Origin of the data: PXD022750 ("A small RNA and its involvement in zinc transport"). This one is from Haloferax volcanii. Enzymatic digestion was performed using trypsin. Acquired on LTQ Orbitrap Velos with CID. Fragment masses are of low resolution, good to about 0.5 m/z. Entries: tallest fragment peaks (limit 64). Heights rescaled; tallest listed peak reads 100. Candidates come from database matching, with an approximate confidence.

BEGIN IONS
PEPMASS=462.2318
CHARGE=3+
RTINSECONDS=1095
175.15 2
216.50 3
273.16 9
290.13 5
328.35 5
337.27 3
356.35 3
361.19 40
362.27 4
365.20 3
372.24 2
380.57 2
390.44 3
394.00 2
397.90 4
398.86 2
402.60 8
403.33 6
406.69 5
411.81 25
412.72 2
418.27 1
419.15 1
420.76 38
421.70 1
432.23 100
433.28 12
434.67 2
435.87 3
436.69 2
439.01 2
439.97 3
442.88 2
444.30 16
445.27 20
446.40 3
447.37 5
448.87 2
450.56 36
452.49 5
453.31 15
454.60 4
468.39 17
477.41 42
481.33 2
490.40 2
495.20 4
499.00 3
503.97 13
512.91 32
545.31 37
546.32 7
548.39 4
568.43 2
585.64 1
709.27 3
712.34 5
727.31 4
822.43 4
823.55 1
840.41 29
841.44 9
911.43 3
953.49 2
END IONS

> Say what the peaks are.
290.13 [y2+ +DR], 361.19 [y3+ +A], 432.23 [y4+ +A], 545.31 [y5+ +I], 337.27 [y6++ +Q], 712.34 [b7+], 840.41 [b8+ +Q], 420.76 [b8++], 953.49 [b9+ +I], 477.41 [b9++], 512.91 [b10++ +A], 548.39 [b11++ +A], 822.43 [b8-H2O+], 411.81 [b8-H2O++], 468.39 [b9-H2O++], 503.97 [b10-H2O++], 273.16 [y2-NH3+ or y5++], 362.27 [y3+ iso1], 433.28 [y4+ iso1], 546.32 [y5+ iso1], 823.55 [b8-H2O+ iso1], 841.44 [b8+ iso1]

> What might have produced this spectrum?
{"ITHESGSQIAADR": "99%"}